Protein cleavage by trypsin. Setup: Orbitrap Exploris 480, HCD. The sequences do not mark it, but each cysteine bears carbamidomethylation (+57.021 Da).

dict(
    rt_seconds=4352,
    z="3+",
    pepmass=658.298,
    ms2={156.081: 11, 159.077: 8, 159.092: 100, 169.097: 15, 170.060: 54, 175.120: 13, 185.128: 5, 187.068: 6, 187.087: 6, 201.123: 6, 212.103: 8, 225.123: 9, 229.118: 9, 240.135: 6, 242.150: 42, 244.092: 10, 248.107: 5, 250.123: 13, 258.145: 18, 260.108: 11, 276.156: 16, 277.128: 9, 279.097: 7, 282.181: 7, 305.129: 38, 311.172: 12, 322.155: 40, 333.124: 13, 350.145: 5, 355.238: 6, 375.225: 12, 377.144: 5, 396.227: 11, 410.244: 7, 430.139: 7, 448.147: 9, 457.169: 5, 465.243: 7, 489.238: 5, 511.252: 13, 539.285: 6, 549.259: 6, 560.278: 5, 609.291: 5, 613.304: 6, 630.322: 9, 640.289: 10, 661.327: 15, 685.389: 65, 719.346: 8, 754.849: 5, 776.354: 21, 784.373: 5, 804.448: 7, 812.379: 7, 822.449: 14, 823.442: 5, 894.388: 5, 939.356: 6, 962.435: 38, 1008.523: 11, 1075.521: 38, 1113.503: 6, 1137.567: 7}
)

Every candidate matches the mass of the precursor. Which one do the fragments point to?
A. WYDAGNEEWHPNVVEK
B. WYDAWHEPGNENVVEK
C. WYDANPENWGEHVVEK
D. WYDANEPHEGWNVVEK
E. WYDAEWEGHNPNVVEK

A (WYDAGNEEWHPNVVEK).

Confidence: 99%
Peak labels: 276.156 = y2; 375.225 = y3; 685.389 = y6; 822.449 = y7; 1008.523 = y8; 1137.567 = y9; 719.346 = y12²⁺; 754.849 = y13²⁺; 812.379 = y14²⁺; 350.145 = b2; 258.145 = y2-H2O; 804.448 = y7-H2O; 560.278 = y9-H2O²⁺; 322.155 = a2; 244.092 = int DAG; 311.172 = int PNV; 410.244 = int PNVV; 539.285 = int PNVVE; 159.092 = immonium W
Another precursor seems to contribute: LQIWDTAGQER/2 at m/z 658.83, with 175.120 = y1; 242.150 = b2; 661.327 = y6; 776.354 = y7; 962.435 = y8; 1075.521 = y9